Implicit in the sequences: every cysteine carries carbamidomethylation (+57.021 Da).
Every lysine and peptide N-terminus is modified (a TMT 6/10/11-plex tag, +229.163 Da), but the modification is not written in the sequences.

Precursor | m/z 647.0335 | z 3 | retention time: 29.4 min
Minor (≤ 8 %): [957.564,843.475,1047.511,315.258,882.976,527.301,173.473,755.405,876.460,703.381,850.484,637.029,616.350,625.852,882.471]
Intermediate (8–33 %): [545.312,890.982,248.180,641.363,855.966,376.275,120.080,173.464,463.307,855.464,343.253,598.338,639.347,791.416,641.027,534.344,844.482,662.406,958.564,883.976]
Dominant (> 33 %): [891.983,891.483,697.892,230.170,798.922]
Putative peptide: LSDAIGGLVAEQASK, carrying a sodium ion in place of a proton (+21.982 Da) at an undetermined site
Probability: 90%
Also possible: none close
Protein match: Adenylyl cyclase-associated protein (CTHT_0034130, G0S645)
Location: 104-118
Species: Chaetomium thermophilum
Observed mass: 1938.079 Da
Peak annotations: cleaved tag (230.170), a1 (315.258), b1 (343.253), y1 (376.275), y2 (463.307), b3-H2O (527.301), y3 (534.344), b3 (545.312), b4-H2O (598.338), b4 (616.350), p-H2O(3+) (641.027), p-NH3(3+) (641.363), y4 (662.406), y12(2+) (697.892), y13(2+) (755.405), y14(2+) (798.922), b7 (843.475)

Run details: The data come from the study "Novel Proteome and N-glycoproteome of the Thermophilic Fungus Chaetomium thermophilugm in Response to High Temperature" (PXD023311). The sample is from Thermochaetoides thermophila. The sample: strain: CGMCC 3.17990; material: mycelium; medium: CCM medium; time: 3 days growth; temperature: 30, 50 and 55 °C mixed in one TMT set; fraction: 7. Proteins were cut into peptides with trypsin. Data were collected with HCD fragmentation on Q Exactive Plus.